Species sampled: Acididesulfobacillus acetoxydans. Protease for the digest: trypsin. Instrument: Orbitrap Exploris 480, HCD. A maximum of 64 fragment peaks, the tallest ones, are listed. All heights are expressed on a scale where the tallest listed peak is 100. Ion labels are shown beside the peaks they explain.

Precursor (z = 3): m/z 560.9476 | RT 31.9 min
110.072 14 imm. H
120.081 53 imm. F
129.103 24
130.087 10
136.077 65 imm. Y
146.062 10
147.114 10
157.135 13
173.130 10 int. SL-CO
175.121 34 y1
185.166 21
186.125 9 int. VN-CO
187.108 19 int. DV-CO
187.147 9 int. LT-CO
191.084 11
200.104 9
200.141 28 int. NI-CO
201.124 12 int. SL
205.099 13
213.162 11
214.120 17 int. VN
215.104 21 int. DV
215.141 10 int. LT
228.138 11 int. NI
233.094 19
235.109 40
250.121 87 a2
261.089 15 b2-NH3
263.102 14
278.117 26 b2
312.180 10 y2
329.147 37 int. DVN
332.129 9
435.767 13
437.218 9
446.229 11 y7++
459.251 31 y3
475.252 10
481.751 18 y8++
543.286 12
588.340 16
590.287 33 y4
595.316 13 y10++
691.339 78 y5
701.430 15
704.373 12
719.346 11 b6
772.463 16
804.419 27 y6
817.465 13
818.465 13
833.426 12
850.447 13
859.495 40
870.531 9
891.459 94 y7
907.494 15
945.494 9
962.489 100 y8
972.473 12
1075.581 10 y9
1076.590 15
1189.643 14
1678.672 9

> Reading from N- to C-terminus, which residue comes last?
Residue: arginine (R).

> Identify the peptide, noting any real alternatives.
NYDVNIASLTMFHR
Certainty: secure
Lower-ranked matches: none in contention

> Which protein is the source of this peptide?
CBS domain protein (DEACI_0430, A0A8S0WVR3), residues 163 to 176.

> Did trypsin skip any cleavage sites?
The peptide contains none.